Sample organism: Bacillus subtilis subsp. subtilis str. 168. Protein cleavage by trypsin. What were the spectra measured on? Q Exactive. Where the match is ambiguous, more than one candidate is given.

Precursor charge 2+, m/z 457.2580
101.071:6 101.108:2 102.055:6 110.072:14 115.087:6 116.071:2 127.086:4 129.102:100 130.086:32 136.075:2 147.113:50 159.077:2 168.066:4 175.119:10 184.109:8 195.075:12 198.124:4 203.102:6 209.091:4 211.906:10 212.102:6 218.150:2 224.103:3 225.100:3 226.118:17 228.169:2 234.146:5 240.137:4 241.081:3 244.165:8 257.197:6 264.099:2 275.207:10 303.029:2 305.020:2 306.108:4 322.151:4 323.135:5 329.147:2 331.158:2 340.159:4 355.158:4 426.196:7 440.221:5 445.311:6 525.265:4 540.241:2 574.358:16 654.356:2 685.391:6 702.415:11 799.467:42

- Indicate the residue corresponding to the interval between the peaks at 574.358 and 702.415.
  Taking the difference yields 128.057, in agreement with glutamine (Q), residue mass 128.059.

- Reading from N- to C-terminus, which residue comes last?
  That is lysine (K).

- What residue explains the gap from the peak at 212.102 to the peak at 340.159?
  With a residue mass of 128.059, glutamine (Q) matches the gap of 128.057.

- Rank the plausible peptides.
  NPQEAVKK - 0.99

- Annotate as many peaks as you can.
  {"immonium Q": 101.07, "immonium K": 101.11, "immonium E": 102.06, "y1-H2O+": 129.10, "y1-NH3+": 130.09, "y1+": 147.11, "a2+": 184.11, "b2-NH3+": 195.08, "internal-PQ-CO": 198.12, "b2+": 212.10, "internal-PQ": 226.12, "internal-VK": 228.17, "y2-H2O+": 257.20, "y2+": 275.21, "b3-H2O+": 322.15, "b3-NH3+": 323.14, "internal-QEA": 329.15, "b3+": 340.16, "internal-PQE": 355.16, "internal-PQEA": 426.20, "y4+": 445.31, "internal-PQEAV": 525.27, "b5+": 540.24, "y5+": 574.36, "y6-NH3+": 685.39, "y6+": 702.42, "y7+": 799.47}

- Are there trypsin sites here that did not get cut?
  Yes: after K7 (1 in all).

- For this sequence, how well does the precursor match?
  The mass error is -1.6 ppm, as the calculated m/z is 457.2587.